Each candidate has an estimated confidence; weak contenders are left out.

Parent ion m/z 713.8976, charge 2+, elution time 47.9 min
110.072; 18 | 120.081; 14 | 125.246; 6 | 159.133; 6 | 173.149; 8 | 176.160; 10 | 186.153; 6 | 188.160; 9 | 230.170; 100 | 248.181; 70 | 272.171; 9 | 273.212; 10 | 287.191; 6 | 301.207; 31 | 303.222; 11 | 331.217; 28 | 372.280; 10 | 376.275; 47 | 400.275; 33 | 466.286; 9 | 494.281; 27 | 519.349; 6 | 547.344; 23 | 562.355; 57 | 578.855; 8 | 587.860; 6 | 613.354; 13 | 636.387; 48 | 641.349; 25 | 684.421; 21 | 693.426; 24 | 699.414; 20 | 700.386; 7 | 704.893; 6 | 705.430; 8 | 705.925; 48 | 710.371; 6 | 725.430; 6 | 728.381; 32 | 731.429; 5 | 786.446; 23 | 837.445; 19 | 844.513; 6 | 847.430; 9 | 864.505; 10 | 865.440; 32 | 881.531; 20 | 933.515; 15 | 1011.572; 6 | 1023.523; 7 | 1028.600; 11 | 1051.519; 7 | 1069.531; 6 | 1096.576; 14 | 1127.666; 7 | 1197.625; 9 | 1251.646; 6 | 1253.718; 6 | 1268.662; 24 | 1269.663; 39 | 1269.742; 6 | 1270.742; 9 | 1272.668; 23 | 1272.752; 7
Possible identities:
1) (tmt)-TYFSHWK(tmt)	99%
Calculated mass: 1425.7811 Da
Precursor error: -0.3 ppm
Backbone bonds with an ion: 6 of 6
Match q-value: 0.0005
Source protein: Hemoglobin subunit alpha-1 (hba1, P84609)
Location: 42-48
Taxon: Gadus morhua
Precursor neutral mass: 1425.781 Da
Peak labels: imm H at 110.072 | imm F at 120.081 | tag ion at 230.170 | a1 at 303.222 | b1 at 331.217 | y1 at 376.275 | a2 at 466.286 | b2 at 494.281 | y2 at 562.355 | a3 at 613.354 | b3 at 641.349 | y3 at 699.414 | a4 at 700.386 | parent-H2O++ at 704.893 | b4-H2O at 710.371 | b4 at 728.381 | y4 at 786.446 | a5 at 837.445 | b5-H2O at 847.430 | b5 at 865.440 | y5 at 933.515 | a6 at 1023.523 | b6 at 1051.519 | y6 at 1096.576

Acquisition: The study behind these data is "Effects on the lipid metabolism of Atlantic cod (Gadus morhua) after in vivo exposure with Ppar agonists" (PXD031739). Organism of origin: Gadus morhua. Proteolysis: trypsin. Fragmentation by HCD; spectra measured on Q Exactive.